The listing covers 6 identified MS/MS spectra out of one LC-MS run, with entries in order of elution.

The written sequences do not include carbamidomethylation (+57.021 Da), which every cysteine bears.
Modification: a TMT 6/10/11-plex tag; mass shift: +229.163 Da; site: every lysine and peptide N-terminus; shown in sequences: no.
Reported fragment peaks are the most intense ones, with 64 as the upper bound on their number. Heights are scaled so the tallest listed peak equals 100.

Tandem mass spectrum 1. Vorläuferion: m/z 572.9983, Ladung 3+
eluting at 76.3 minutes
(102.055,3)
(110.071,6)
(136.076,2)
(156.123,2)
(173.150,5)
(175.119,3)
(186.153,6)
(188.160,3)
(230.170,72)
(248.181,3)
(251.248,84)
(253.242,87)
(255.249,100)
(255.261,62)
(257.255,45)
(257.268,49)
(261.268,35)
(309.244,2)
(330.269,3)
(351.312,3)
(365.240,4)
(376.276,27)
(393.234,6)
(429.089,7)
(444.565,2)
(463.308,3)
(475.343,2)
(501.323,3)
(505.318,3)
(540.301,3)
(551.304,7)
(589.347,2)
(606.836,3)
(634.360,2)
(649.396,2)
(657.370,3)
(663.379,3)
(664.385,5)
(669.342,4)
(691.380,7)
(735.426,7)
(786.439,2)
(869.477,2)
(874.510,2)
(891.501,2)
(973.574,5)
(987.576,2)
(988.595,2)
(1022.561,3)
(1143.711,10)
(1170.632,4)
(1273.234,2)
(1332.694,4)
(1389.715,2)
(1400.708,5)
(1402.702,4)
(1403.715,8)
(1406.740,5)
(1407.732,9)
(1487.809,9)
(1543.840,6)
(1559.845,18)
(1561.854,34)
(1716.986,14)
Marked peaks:
* 376.28 = y1 +K
* 505.32 = y2 +E
* 634.36 = y3 +E
* 691.38 = y4 +G
* 589.35 = y6 2+ +EK
* 393.23 = b1 +Y
* 540.30 = b2 +F
* 669.34 = b3 +E
* 606.84 = b6 2+ +KGE
* 365.24 = a1
* 1716.99 = precursor
* 102.06 = immonium E
* 136.08 = immonium Y
* 230.17 = cleaved tag
Match: YFEKGEEK
Confidence in the match: probable
Lower-ranked matches: none
Calculated mass: 1715.9703 Da
Precursor neutral mass: 1715.973 Da

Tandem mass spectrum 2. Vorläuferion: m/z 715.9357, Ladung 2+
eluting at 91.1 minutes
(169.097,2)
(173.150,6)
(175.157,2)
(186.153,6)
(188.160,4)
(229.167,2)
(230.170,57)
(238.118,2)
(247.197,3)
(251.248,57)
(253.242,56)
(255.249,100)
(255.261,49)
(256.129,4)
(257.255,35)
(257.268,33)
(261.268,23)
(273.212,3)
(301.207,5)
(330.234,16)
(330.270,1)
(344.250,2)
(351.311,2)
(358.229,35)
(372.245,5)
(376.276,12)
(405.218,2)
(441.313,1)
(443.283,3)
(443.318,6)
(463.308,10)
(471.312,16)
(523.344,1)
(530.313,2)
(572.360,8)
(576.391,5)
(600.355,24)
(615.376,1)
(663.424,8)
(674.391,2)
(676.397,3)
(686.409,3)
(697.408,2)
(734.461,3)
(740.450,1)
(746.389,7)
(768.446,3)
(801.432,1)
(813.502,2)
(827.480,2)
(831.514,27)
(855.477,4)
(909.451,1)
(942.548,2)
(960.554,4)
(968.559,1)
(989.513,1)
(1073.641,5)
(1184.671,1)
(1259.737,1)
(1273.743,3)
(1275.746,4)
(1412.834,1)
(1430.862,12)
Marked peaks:
* 376.28 = y1 +K
* 463.31 = y2 +S
* 576.39 = y3 +L
* 663.42 = y4 +S
* 734.46 = y5 +A
* 831.51 = y6 +P
* 960.55 = y7 +E
* 1073.64 = y8 +L
* 358.23 = b1 +Q
* 471.31 = b2 +L
* 600.36 = b3 +E
* 697.41 = b4 +P
* 768.45 = b5 +A
* 855.48 = b6 +S
* 968.56 = b7 +L
* 813.50 = y6-H2O
* 942.55 = y7-H2O
* 330.23 = a1
* 443.32 = a2
* 572.36 = a3
* 740.45 = a5
* 827.48 = a6
* 1430.86 = precursor
* 238.12 = PAS-H2O internal
* 256.13 = PAS internal
* 230.17 = cleaved tag
Match: QLEPASLSK
Confidence in the match: confident
Lower-ranked matches: none
Calculated mass: 1429.8546 Da
Protein's organism: Cyprinodon variegatus
Precursor neutral mass: 1429.857 Da
Probably mixed in: AAASTDYFK, 2+, precursor 716.40. Ions: b2 372.25, b3 443.28, y2 523.34, b4 530.31, y3 686.41, b6 746.39, y4 801.43, b7 909.45, y6 989.51

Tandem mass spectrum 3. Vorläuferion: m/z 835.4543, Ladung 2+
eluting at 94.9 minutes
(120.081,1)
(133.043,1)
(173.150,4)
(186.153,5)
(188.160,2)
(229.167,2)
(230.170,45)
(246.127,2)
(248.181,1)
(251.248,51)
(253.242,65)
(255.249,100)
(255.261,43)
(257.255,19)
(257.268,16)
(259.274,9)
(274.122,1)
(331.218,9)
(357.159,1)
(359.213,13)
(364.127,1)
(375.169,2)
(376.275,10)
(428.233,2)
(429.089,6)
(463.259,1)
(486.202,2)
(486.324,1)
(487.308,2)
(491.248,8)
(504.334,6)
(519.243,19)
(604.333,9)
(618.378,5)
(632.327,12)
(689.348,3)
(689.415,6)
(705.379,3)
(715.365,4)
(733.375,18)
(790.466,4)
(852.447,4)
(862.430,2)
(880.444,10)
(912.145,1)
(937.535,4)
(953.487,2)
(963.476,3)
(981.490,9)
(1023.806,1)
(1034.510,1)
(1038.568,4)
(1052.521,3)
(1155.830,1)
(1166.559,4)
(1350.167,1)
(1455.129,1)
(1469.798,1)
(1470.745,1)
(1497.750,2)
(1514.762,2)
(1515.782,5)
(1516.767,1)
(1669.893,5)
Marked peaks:
* 376.28 = y1 +K
* 504.33 = y2 +Q
* 618.38 = y3 +N
* 689.42 = y4 +A
* 790.47 = y5 +T
* 937.54 = y6 +F
* 359.21 = b1 +E
* 519.24 = b2 +C
* 632.33 = b3 +L
* 733.38 = b4 +T
* 880.44 = b5 +F
* 981.49 = b6 +T
* 1052.52 = b7 +A
* 486.32 = y2-H2O
* 487.31 = y2-NH3
* 715.37 = b4-H2O
* 862.43 = b5-H2O
* 963.48 = b6-H2O
* 1034.51 = b7-H2O
* 331.22 = a1
* 491.25 = a2
* 604.33 = a3
* 705.38 = a4
* 852.45 = a5
* 1669.89 = precursor
* 357.16 = CLT-H2O internal
* 375.17 = CLT internal
* 120.08 = immonium F
* 133.04 = immonium C(cam)
* 230.17 = cleaved tag
Match: ECLTFTANQK
Confidence in the match: confident
Lower-ranked matches: none
Calculated mass: 1668.8911 Da
Precursor neutral mass: 1668.894 Da

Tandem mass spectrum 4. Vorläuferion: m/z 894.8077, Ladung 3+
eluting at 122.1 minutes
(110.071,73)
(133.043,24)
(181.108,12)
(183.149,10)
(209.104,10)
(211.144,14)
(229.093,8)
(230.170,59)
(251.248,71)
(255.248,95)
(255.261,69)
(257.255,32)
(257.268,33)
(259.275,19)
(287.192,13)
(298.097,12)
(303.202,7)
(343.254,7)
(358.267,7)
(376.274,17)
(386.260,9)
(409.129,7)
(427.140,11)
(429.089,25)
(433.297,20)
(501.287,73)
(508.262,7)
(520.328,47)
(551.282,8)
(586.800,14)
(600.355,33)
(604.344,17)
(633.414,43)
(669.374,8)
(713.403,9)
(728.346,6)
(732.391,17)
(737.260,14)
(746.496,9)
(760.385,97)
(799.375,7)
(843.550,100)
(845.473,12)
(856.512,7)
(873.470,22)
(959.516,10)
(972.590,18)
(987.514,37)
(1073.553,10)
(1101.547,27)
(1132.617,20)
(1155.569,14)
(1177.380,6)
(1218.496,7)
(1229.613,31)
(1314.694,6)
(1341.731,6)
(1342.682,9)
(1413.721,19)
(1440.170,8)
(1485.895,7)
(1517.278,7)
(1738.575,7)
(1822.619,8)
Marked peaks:
* 376.27 = y1 +K
* 433.30 = y2 +G
* 520.33 = y3 +S
* 633.41 = y4 +L
* 746.50 = y5 +L
* 843.55 = y6 +P
* 972.59 = y7 +E
* 1132.62 = y8 +C
* 287.19 = b1 +G
* 386.26 = b2 +V
* 501.29 = b3 +D
* 600.36 = b4 +V
* 760.39 = b5 +C
* 873.47 = b6 +I
* 987.51 = b7 +N
* 1101.55 = b8 +N
* 1229.61 = b10 +AG
* 1413.72 = b12 +LA
* 1155.57 = b9-NH3
* 358.27 = a2
* 732.39 = a5
* 845.47 = a6
* 959.52 = a7
* 1073.55 = a8
* 181.11 = AH-CO internal
* 183.15 = PL-CO internal
* 209.10 = AH internal
* 211.14 = PL internal
* 229.09 = NN internal
* 298.10 = HC internal
* 409.13 = HCE-H2O internal
* 427.14 = HCE internal
* 110.07 = immonium H
* 133.04 = immonium C(cam)
* 230.17 = cleaved tag
Match: GVDVCINNAGLAHCEPLLSGK
Confidence in the match: confident
Lower-ranked matches: none
Calculated mass: 2681.4035 Da
Protein's organism: Cyprinodon variegatus
Precursor neutral mass: 2681.401 Da

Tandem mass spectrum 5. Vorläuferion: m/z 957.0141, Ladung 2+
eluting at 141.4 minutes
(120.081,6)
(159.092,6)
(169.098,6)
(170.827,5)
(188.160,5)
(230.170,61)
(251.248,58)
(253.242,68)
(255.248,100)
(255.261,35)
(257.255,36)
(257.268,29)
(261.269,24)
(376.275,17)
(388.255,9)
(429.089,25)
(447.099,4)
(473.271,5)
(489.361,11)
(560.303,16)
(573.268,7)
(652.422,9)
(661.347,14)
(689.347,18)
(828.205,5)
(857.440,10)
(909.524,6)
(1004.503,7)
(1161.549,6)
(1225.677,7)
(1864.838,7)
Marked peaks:
* 376.28 = y1 +K
* 489.36 = y2 +I
* 652.42 = y3 +Y
* 909.52 = y5 +QE
* 473.27 = b2 +WG
* 560.30 = b3 +S
* 689.35 = b4 +E
* 857.44 = b6 +PA
* 1004.50 = b7 +F
* 388.26 = a1
* 661.35 = a4
* 120.08 = immonium F
* 159.09 = immonium W
* 230.17 = cleaved tag
Match: WGSEPAFQEYIK
Confidence in the match: confident
Lower-ranked matches: none
Calculated mass: 1912.0136 Da
Protein's organism: Cyprinodon variegatus
Precursor neutral mass: 1912.014 Da

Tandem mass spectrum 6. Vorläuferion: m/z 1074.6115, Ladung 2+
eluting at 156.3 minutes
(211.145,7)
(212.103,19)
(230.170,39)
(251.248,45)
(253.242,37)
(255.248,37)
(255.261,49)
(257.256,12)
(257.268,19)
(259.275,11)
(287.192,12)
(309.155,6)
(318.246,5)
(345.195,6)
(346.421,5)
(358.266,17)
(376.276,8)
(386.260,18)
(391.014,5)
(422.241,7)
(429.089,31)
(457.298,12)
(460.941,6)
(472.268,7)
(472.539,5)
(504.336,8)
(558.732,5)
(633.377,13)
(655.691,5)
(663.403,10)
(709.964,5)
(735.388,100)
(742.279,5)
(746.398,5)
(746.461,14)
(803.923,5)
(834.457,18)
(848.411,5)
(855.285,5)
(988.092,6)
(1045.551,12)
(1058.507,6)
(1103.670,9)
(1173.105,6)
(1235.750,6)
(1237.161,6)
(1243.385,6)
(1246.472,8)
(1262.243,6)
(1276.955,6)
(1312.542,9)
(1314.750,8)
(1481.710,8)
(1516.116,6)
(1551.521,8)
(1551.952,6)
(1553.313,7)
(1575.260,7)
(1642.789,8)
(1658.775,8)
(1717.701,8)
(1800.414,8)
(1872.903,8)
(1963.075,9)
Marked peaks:
* 376.28 = y1 +K
* 504.34 = y2 +Q
* 633.38 = y3 +E
* 746.46 = y4 +L
* 1103.67 = y7 +PLF
* 287.19 = b1 +G
* 386.26 = b2 +V
* 457.30 = b3 +A
* 735.39 = b5 +YD
* 834.46 = b6 +V
* 1045.55 = b8 +PN
* 358.27 = a2
* 309.16 = PNP internal
* 422.24 = PNPL internal
* 230.17 = cleaved tag
Match: GVAYDVPNPLFLEQK
Confidence in the match: confident
Lower-ranked matches: none
Calculated mass: 2147.2032 Da
Protein's organism: Cyprinodon variegatus
Precursor neutral mass: 2147.208 Da

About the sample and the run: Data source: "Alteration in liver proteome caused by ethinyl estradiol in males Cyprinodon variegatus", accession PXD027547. The biological material was derived from Cyprinodon variegatus. Sample details: run type: fraction series; material: liver; sex: male; TMT mix: 5 ethinyl estradiol 100 ng/L pools and 5 solvent control (DMSO) pools; time: 7 days exposure. Cleavage enzyme: trypsin. The instrument used was LTQ Orbitrap Elite.